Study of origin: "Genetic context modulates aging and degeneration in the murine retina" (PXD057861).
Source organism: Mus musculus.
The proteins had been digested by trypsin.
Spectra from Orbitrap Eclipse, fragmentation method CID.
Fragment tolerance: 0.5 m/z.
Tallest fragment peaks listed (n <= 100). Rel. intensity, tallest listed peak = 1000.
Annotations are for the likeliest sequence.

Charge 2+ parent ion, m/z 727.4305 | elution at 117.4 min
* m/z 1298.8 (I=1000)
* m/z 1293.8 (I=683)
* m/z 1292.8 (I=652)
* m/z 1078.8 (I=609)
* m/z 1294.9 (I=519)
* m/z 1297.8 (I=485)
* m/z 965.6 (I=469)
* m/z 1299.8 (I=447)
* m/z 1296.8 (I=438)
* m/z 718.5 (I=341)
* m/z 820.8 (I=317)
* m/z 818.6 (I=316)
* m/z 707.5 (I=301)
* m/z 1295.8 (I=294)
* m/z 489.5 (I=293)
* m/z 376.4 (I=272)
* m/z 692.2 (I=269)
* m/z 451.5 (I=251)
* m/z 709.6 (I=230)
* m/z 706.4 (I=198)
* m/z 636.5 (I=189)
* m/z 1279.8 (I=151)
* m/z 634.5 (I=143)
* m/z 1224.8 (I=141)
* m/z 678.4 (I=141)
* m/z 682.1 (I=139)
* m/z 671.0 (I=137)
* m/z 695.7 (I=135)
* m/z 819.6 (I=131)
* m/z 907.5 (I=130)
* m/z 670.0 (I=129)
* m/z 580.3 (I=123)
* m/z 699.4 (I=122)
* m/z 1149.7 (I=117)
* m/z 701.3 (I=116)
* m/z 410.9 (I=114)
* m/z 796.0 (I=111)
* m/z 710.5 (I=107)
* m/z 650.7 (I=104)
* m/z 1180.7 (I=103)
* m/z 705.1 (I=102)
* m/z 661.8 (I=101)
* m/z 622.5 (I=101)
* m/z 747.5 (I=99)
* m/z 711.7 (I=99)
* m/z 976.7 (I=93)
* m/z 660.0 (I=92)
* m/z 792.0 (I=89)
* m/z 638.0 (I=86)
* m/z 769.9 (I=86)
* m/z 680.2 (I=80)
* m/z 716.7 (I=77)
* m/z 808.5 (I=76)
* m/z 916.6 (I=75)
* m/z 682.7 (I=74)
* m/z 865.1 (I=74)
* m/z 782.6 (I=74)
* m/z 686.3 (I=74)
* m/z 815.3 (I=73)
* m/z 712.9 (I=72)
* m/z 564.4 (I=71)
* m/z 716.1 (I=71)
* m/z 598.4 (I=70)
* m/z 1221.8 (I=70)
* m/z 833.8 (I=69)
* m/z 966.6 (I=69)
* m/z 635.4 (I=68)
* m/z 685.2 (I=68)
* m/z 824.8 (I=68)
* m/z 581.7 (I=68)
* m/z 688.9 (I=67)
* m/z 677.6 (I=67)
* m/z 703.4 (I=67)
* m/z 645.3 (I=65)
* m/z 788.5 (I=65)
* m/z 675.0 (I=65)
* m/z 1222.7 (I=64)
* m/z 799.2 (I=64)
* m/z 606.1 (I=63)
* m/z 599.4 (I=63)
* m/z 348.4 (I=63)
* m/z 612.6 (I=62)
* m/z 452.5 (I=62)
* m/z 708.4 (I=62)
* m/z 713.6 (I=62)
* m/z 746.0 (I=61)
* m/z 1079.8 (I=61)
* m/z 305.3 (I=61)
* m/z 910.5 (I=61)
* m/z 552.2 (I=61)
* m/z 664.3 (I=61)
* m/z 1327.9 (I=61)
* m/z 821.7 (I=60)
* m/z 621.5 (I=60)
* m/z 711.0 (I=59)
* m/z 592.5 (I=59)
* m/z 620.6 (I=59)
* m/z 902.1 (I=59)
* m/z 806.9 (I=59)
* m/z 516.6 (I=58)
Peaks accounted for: 348.4 a1; 376.4 b1; 489.5 b2; 634.5 y5; 635.4 y5 M+1; 636.5 b3; 707.5 b4; 708.4 b4 M+1; 718.5 precursor-H2O++; 747.5 y6; 818.6 y7; 819.6 y7 M+1; 820.8 b5; 821.7 b5 M+1; 965.6 y8; 966.6 y8 M+1; 1078.8 y9; 1079.8 y9 M+1; 1180.7 b8; 1279.8 b9
Best candidate: (+304.21)-ALFAISC(+57.02)LVR (prob. 99%)
Elemental formula: C60[13C]7H113N15[15N]2O16S
Precursor error: +1.2 ppm
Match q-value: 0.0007
From protein: Hsp70-binding protein 1 (Hspbp1, Q99P31)
Position in protein: 206-215
Species: Mus musculus
Stretches of unproven order: S6-L8